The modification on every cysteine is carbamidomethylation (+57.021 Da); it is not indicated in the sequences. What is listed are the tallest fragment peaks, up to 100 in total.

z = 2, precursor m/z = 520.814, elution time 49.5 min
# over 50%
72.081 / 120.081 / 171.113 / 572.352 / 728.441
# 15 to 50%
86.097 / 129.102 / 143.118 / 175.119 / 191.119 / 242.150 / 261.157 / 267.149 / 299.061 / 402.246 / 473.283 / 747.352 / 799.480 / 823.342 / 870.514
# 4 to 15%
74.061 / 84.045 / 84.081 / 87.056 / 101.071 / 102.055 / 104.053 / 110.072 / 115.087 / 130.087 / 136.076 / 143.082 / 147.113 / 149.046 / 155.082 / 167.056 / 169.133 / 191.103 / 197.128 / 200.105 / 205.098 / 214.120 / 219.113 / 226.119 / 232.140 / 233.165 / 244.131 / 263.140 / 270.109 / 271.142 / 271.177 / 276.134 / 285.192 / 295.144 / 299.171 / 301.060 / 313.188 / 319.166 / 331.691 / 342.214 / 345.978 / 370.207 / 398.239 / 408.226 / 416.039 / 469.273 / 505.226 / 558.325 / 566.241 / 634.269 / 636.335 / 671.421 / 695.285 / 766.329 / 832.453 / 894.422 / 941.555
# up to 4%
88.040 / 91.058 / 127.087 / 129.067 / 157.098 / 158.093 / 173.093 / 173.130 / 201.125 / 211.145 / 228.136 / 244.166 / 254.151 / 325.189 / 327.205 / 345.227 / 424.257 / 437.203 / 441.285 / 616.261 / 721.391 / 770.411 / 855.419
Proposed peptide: not identified
Precursor neutral mass: 1039.613 Da

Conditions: The material is from Methylocystis hydrogenophila. Sample conditions: strain: SC2; material: cells. The proteins underwent trypsin digestion. Measurements were performed with Q Exactive as the instrument.